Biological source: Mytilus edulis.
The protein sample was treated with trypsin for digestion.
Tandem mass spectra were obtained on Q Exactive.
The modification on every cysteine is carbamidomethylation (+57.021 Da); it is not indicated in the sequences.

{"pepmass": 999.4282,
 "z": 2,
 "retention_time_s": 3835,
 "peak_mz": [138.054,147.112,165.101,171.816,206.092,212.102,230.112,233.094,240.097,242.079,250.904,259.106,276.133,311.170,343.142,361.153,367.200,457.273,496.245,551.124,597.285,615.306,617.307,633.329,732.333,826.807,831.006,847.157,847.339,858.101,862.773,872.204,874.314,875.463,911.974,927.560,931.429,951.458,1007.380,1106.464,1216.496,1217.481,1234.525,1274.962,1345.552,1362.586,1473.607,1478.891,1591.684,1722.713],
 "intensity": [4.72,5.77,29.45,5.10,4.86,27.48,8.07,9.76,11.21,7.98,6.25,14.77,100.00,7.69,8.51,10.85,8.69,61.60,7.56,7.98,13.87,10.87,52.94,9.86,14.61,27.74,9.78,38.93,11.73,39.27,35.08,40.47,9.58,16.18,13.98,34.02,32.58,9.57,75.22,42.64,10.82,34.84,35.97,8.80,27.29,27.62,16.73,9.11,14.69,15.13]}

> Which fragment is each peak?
{"147.11": "y(1) +K", "457.27": "y(4) +PNV", "617.31": "y(5) +C", "732.33": "y(6) +D", "1007.38": "y(8) +CD", "1106.46": "y(9) +V", "1234.53": "y(10) +Q", "1362.59": "y(11) +Q", "1591.68": "y(13) +TQ", "1722.71": "y(14) +M", "276.13": "b(2) +FQ", "1216.50": "y(10)-H2O", "1217.48": "y(10)-NH3", "1345.55": "y(11)-NH3", "1473.61": "y(12)-NH3", "259.11": "b(2)-NH3", "212.10": "internal PN", "230.11": "internal TQ", "233.09": "internal MT", "311.17": "internal PNV", "343.14": "internal QMT-H2O", "361.15": "internal QMT", "551.12": "internal CDDC"}

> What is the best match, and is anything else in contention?
FQMTQQQVCDDCPNVK
Certainty: 99%
Next best: none

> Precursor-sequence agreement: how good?
That is an error of -1.1 ppm, since the calculated m/z is 999.4293.

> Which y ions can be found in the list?
y1, y4, y5, y6, y8, y9, y10, y11, y13 and y14.

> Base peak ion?
The ion b(2) gives the peak at m/z 276.133; it corresponds to the first 2 residues (FQ), charge 1+.

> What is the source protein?
DNAJB11 (MEDL_48135, A0A8S3TPG5), residues 186 to 201.